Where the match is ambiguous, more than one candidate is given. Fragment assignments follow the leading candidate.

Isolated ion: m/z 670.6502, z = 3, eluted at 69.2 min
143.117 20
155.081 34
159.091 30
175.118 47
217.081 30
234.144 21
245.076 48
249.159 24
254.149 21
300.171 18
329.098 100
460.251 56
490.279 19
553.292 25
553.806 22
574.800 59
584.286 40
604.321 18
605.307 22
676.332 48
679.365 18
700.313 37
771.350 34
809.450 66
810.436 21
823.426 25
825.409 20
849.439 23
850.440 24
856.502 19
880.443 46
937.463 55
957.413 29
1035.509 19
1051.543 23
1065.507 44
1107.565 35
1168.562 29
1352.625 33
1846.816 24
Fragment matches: y1 (175.12), a2 (217.08), b2 (245.08), y10^2 (584.29), y12^2 (676.33), y5 (700.31), y6 (771.35), y8 (957.41), b10-H2O (1035.51), b11 (1168.56)
Candidates, best first:
1. DEFPGIPSPLDAAVEC[Carbamidomethyl]HR [strong, 90%]
PTMs: carbamidomethylation on C16 | Elemental formula: C87H132N24O29S | Monoisotopic mass: 2008.9313 Da | Mass error: -1.2 ppm | Share of listed intensity explained: 27% | Source protein: Hemopexin (HPX, P02790) | Location: 134-151 | Organism: Homo sapiens | Specificity: one end was not made by the enzyme | Order not fixed by the main ion series: D1-E2, F3-I6, P7-S8, P9-L10, V14-H17

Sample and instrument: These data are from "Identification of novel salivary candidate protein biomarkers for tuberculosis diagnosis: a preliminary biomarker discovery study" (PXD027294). Derived from Homo sapiens. Enzyme used for proteolysis: trypsin. Precursors were fragmented using HCD; instrument: Q Exactive.